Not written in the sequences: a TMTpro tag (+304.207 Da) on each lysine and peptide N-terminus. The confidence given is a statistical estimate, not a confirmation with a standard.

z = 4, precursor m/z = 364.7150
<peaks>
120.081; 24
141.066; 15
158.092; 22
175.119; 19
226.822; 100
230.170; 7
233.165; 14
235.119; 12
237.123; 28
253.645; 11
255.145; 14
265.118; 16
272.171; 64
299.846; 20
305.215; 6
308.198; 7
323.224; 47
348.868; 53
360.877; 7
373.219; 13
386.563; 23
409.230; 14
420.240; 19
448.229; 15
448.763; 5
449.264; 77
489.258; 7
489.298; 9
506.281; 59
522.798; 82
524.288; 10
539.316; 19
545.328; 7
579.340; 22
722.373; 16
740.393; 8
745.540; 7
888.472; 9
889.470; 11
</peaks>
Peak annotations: 120.081 = immonium F; 158.092 = y1-NH3; 175.119 = y1; 253.645 = y4++; 255.145 = y2-NH3; 272.171 = y2; 305.215 = whole tag; 409.230 = y3; 489.258 = y4-NH3; 506.281 = y4; 722.373 = y6-H2O
Proposed sequence: NAIIFSPHPR, high, 99%
PTMs: only the fixed ones
Precursor mass error: -0.7 ppm
Bonds covered: 4 of 9
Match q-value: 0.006
Residues the ladder does not order: N1-S6

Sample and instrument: Peptides were produced with trypsin as the protease. The peptides were measured on Orbitrap Fusion Lumos.